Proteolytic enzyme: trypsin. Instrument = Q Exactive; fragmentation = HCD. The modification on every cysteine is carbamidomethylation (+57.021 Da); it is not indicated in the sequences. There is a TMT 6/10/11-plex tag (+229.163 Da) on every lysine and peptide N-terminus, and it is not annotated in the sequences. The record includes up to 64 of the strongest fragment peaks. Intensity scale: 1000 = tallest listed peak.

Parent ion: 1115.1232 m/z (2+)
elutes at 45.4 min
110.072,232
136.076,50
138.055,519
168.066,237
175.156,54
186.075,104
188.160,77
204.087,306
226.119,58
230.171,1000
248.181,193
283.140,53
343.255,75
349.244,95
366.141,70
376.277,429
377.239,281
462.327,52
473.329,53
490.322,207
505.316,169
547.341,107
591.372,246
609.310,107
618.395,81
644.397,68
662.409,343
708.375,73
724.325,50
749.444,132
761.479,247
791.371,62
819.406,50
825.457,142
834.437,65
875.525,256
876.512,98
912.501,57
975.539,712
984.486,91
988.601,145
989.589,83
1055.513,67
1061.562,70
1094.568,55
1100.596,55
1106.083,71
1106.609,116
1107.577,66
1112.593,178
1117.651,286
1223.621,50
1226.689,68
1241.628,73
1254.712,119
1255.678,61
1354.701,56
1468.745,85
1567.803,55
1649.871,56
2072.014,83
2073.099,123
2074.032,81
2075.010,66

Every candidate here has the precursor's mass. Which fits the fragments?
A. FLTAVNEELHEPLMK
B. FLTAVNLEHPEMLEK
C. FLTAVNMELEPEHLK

Choose B, FLTAVNLEHPEMLEK. b and y ions matched in the spectrum: 9 for A, 18 for B and 9 for C.

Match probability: 0.99
Peaks accounted for: imm H = 110.072, cleaved tag = 230.171, a1 = 349.244, y1 = 376.277, b1 = 377.239, a2 = 462.327, b2 = 490.322, y2 = 505.316, b3 = 591.372, y3 = 618.395, b4-H2O = 644.397, b4 = 662.409, y4 = 749.444, b5 = 761.479, b6 = 875.525, y6 = 975.539, b7 = 988.601, y7-H2O = 1094.568, prec-NH3(2+) = 1106.609, y7 = 1112.593, b8 = 1117.651, y8-H2O = 1223.621, y8 = 1241.628, b9 = 1254.712, y9 = 1354.701, y10 = 1468.745